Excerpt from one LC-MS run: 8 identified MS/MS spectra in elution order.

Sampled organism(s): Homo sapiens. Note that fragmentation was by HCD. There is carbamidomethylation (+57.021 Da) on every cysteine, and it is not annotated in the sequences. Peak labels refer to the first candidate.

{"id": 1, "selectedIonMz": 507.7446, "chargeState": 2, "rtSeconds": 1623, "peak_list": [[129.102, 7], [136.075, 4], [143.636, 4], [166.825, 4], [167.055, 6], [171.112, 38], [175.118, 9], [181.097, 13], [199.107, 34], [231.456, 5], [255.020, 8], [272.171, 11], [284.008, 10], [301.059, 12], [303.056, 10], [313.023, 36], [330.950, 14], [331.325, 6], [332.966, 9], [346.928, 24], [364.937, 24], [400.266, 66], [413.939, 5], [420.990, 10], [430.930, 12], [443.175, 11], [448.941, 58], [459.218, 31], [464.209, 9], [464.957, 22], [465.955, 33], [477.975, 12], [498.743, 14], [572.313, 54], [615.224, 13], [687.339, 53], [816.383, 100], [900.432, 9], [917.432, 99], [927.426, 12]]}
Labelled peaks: a2 (171.112) | y1 (175.118) | b2-H2O (181.097) | b2 (199.107) | y2 (272.171) | y3 (400.266) | b4 (443.175) | y8++ (459.218) | prec-H2O++ (498.743) | y5 (572.313) | b6 (615.224) | y6 (687.339) | y7 (816.383) | y8 (917.432)
Rank 1: PTEDGDKPR (confidence 99%)
Modifications: none | Calculated mass: 1013.4778 Da

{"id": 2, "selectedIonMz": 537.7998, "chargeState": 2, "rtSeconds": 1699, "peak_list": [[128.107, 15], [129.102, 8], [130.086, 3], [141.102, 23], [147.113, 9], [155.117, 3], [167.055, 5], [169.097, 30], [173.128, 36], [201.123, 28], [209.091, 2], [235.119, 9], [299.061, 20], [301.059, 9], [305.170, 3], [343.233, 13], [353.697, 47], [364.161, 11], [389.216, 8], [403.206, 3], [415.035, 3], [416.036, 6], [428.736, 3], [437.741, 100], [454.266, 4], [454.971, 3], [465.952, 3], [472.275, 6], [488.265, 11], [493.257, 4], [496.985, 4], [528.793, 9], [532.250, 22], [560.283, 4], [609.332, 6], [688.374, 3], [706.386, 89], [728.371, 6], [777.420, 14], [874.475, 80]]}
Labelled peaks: y1-H2O (129.102) | y1-NH3 (130.086) | internal PA-CO (141.102) | y1 (147.113) | internal PA (169.097) | a2 (173.128) | b2 (201.123) | internal PH (235.119) | y5++ (305.170) | y3 (343.233) | y6++ (353.697) | internal PHE (364.161) | y7++ (389.216) | internal PAPH (403.206) | y8-H2O++ (428.736) | y8++ (437.741) | y4-H2O (454.266) | y4 (472.275) | y9++ (488.265) | prec-H2O++ (528.793) | internal PAPHE (532.250) | internal PHEPV (560.283) | y5 (609.332) | y6-H2O (688.374) | y6 (706.386) | y7 (777.420) | y8 (874.475)
Rank 1: VTPAPHEPVK (confidence 99%)
Modifications: none | Calculated mass: 1073.5869 Da

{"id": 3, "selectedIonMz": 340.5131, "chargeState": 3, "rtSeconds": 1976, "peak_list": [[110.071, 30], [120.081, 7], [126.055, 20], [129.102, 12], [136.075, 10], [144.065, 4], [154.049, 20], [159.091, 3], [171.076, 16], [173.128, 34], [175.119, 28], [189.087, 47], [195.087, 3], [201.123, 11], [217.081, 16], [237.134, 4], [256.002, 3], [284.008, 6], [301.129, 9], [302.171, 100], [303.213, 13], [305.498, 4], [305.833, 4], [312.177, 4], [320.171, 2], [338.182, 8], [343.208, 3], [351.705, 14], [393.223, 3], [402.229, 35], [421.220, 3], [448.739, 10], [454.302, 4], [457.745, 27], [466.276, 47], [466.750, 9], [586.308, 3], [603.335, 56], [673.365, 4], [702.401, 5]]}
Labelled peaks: immonium H (110.071) | immonium Y (136.075) | internal TV-CO (173.128) | y1 (175.119) | a2 (189.087) | internal TV (201.123) | b2 (217.081) | internal VH (237.134) | internal HY (301.129) | y4++ (302.171) | y2 (303.213) | internal TVH-H2O (320.171) | internal TVH (338.182) | y5++ (351.705) | y6-H2O++ (393.223) | y6++ (402.229) | y7-H2O++ (457.745) | y3 (466.276) | y7++ (466.750) | y4-NH3 (586.308) | y4 (603.335) | y5 (702.401)
Rank 1: SETVHYKR (confidence 99%)
Modifications: none | Calculated mass: 1018.5196 Da

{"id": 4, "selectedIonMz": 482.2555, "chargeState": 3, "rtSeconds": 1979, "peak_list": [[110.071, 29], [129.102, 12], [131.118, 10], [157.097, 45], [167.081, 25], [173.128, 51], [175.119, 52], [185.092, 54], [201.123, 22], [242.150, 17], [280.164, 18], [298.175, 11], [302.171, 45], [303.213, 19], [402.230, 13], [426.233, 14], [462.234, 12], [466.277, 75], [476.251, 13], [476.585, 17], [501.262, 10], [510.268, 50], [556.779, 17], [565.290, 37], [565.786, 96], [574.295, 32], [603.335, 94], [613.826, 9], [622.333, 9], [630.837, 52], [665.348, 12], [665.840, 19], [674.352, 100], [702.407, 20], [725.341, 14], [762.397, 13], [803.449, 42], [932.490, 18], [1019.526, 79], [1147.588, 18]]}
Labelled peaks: immonium H (110.071) | a2 (157.097) | b2-H2O (167.081) | internal SL-CO (173.128) | y1 (175.119) | b2 (185.092) | internal SL (201.123) | internal LQ (242.150) | b3-H2O (280.164) | b3 (298.175) | y4++ (302.171) | y2 (303.213) | y6++ (402.230) | b4 (426.233) | y3 (466.277) | prec-H2O+++ (476.251) | prec-NH3+++ (476.585) | y8-H2O++ (501.262) | y8++ (510.268) | y9-H2O++ (565.290) | y9-NH3++ (565.786) | y9++ (574.295) | y4 (603.335) | y10++ (630.837) | y11-H2O++ (665.348) | y11-NH3++ (665.840) | y11++ (674.352) | y5 (702.407) | b7-H2O (725.341) | y6 (803.449) | y7 (932.490) | y8 (1019.526) | y9 (1147.588)
Rank 1: PSLQSETVHYKR (confidence 99%)
Modifications: none | Calculated mass: 1443.7470 Da

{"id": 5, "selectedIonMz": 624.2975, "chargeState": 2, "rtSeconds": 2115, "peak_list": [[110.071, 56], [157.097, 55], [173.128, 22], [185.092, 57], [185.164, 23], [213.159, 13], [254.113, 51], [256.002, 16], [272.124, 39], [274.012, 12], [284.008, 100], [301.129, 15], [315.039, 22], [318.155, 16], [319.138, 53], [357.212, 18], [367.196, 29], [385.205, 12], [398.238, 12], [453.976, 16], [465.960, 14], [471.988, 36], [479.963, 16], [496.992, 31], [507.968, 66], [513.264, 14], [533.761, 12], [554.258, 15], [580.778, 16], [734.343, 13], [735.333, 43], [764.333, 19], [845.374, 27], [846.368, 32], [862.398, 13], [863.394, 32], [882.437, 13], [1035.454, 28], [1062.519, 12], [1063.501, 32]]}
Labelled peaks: immonium H (110.071) | a2 (157.097) | b2 (185.092) | b3-H2O (254.113) | b3 (272.124) | y2-H2O (301.129) | y2 (319.138) | a4 (357.212) | b4-H2O (367.196) | b4 (385.205) | b5 (513.264) | b10++ (533.761) | y10++ (580.778) | y6 (735.333) | y7-H2O (845.374) | y7-NH3 (846.368) | y7 (863.394) | y9 (1063.501)
Rank 1: SPSLQSETVHY (confidence 99%)
Modifications: none | Calculated mass: 1246.5830 Da

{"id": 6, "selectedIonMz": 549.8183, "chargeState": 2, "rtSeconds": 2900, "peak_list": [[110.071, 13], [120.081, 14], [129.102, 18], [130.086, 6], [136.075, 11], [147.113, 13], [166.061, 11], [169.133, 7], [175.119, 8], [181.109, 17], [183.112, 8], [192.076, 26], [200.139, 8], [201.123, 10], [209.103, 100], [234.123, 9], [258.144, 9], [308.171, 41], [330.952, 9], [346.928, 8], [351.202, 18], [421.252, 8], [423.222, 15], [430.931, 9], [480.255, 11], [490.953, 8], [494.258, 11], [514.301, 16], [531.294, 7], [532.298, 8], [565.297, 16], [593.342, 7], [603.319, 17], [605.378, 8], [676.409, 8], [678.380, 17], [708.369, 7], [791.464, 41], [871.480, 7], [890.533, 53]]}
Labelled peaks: immonium H (110.071) | immonium F (120.081) | y1-H2O (129.102) | y1-NH3 (130.086) | y1 (147.113) | a2 (181.109) | b2 (209.103) | y2-H2O (258.144) | b3 (308.171) | b4 (421.252) | y3 (423.222) | y4 (494.258) | y9++ (514.301) | y5 (565.297) | b6 (605.378) | b7 (676.409) | y6 (678.380) | y7 (791.464) | y8 (890.533)
Rank 1: AHVLLAAFEK (confidence 99%)
Modifications: none | Calculated mass: 1097.6233 Da

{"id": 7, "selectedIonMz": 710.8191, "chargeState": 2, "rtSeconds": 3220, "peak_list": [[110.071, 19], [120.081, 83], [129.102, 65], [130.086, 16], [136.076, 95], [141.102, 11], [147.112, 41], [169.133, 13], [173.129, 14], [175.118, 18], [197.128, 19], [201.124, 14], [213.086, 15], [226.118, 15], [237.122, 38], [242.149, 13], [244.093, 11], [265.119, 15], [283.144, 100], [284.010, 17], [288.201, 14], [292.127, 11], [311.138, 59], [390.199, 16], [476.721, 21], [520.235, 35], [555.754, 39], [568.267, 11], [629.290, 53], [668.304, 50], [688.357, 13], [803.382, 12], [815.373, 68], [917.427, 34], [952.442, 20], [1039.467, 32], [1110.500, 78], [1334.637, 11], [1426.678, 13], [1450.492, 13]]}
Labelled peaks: immonium H (110.071) | immonium F (120.081) | y1-H2O (129.102) | y1-NH3 (130.086) | immonium Y (136.076) | y1 (147.112) | internal GGE (244.093) | a2 (283.144) | b2 (311.138) | y4 (390.199) | y8++ (476.721) | y9++ (520.235) | y10++ (555.754) | y11++ (629.290) | y6 (668.304) | y7 (815.373) | y9 (1039.467) | y10 (1110.500)
Rank 1: YFASHFFMGGEK (confidence 99%)
Modifications: none | Calculated mass: 1419.6282 Da

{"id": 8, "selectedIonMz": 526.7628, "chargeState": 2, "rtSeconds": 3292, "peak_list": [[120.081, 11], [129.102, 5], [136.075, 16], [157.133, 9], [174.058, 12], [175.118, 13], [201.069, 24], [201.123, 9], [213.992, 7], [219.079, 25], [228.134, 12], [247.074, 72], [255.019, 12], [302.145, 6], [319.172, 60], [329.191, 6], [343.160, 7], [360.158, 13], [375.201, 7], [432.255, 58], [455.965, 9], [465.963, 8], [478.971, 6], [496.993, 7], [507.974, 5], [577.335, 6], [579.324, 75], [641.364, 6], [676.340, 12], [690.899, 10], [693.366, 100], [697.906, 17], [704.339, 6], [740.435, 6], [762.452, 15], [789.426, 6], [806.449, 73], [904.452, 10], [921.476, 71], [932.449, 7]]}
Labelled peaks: immonium F (120.081) | y1 (175.118) | a2 (219.079) | internal LN (228.134) | b2 (247.074) | y3-NH3 (302.145) | y3 (319.172) | internal DLN (343.160) | b3 (360.158) | internal LNF (375.201) | y4 (432.255) | y5 (579.324) | y6-NH3 (676.340) | y6 (693.366) | y7-NH3 (789.426) | y7 (806.449) | y8-NH3 (904.452) | y8 (921.476)
Rank 1: MDLNFLGSR (confidence 99%)
Modifications: none | Calculated mass: 1051.5121 Da